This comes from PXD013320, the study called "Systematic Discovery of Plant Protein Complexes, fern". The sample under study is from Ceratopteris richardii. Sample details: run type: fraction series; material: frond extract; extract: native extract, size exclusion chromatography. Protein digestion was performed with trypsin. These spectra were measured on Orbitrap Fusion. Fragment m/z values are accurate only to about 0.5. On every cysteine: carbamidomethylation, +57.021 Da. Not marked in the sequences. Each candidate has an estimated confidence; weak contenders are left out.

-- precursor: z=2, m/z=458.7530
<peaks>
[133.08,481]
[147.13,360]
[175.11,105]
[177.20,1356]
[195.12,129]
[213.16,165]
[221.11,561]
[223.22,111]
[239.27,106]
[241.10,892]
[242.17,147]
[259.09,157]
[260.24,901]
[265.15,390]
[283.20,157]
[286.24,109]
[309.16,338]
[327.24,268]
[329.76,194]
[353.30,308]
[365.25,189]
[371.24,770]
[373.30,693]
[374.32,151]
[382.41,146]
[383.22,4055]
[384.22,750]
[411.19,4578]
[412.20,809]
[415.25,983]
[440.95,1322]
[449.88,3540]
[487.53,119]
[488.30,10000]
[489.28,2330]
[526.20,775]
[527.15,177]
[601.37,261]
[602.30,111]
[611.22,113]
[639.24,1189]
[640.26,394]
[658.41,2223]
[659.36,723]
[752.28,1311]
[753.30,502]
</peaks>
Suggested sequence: EEGIDLLK
Chance of being right: 99%
Molecular formula: C40H69N9O15
Precursor mass error: +0.1 ppm
Explained intensity: 70%
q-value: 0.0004
Source protein: Uncharacterized protein (KP509_36G024300, A0A8T2QBC0)
Residues: 321-328
Organism: Ceratopteris richardii
Neutral mass: 915.491 Da
Residues whose order the peaks leave open: none
Peak identities:
m/z 147.13: y1
m/z 241.10: b2-18
m/z 260.24: y2
m/z 373.30: y3
m/z 374.32: y3 13C
m/z 411.19: b4-18
m/z 412.20: b4-18 13C
m/z 449.88: prec-18^2+
m/z 488.30: y4
m/z 489.28: y4 13C
m/z 526.20: b5-18
m/z 527.15: b5-18 13C
m/z 601.37: y5
m/z 602.30: y5 13C
m/z 639.24: b6-18
m/z 640.26: b6-18 13C
m/z 658.41: y6
m/z 659.36: y6 13C
m/z 752.28: b7-18
m/z 753.30: b7-18 13C